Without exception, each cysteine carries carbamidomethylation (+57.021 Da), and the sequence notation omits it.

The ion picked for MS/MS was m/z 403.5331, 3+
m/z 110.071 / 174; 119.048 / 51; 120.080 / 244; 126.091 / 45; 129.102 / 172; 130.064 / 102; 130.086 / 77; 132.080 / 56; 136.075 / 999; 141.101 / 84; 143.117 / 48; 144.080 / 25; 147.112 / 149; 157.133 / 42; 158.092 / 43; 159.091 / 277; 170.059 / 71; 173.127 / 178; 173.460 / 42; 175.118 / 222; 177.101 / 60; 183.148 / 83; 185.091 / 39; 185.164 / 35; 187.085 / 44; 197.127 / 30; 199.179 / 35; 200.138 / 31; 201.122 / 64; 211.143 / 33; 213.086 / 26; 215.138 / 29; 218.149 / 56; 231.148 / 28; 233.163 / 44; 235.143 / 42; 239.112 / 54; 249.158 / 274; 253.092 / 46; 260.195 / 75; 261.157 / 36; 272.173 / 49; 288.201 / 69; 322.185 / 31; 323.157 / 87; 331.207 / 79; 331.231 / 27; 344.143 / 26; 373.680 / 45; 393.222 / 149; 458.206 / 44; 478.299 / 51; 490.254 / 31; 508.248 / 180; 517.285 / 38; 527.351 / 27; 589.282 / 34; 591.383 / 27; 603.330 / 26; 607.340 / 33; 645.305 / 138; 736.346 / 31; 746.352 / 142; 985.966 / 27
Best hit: YIWTHDAFR, probability 0.99
Mods: none | Molecular formula: C58H77N15O14 | Calculated mass: 1207.5774 Da | Mass error: +0.0 ppm | Share of listed intensity explained: 56% | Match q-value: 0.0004 | Neutral mass: 1207.577 Da
Marked peaks: {"136.08": "imm(Y)", "159.09": "imm(W)", "249.16": "a_2", "120.08": "imm(F)", "175.12": "y_1", "508.25": "y_4", "110.07": "imm(H)", "393.22": "y_3", "746.35": "y_6", "645.31": "y_5", "323.16": "y_5++", "239.11": "int TH", "253.09": "int HD", "373.68": "y_6++", "458.21": "y_7-NH3++", "158.09": "y_1-NH3", "322.19": "y_2"}

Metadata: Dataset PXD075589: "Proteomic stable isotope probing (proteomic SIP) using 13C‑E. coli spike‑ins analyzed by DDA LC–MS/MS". The enzyme used for digestion was trypsin. Fragmentation was carried out by HCD, with Orbitrap Fusion as the instrument.